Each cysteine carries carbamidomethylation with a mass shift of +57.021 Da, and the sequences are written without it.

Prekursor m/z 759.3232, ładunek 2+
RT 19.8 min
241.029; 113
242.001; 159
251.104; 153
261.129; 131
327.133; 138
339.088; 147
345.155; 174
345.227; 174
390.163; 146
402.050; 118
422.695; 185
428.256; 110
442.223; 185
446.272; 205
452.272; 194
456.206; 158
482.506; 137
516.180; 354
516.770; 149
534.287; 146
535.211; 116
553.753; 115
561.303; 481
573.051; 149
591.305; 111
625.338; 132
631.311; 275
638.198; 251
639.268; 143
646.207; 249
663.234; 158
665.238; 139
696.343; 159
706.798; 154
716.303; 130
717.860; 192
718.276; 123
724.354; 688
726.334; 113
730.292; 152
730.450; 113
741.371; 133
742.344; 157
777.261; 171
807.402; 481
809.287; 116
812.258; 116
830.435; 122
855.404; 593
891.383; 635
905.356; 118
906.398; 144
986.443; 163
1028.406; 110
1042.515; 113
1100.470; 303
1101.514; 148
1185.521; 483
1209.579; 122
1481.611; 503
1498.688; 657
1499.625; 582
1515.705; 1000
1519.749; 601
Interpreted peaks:
  345.23 y3 +VAR
  446.27 y4 +T
  561.30 y5 +N(deam)
  724.35 y6 +Y
  855.40 y7 +M
  1185.52 y10 +SNE
  663.23 b7
  428.26 y4-H2O
  706.80 y13-H2O^2+
  516.18 b6-H2O
  646.21 b7-NH3
  777.26 b8-NH3
Top hit: SGGMSNEMYN(deam)TVAR (90%)
Precursor error: +2.1 ppm
Explained intensity: 25%
Bond coverage: 6 of 13
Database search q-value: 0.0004
Neutral mass: 1516.632 Da

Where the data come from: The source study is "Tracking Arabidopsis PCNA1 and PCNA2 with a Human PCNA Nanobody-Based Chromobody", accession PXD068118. Organism: Arabidopsis thaliana. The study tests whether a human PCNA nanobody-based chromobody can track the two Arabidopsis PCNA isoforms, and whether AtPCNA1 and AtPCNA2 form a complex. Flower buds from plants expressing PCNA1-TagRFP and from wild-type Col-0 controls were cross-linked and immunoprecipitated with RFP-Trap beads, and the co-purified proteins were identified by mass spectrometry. Sample conditions: material: flower buds; genotype: pPCNA1-PCNA1-TagRFP expressing; treatment: pull-down with RFP-Trap; extract: formaldehyde cross-linked RFP-Trap immunoprecipitate. Proteins were subjected to digestion with trypsin. What were the spectra measured on? timsTOF Pro 2.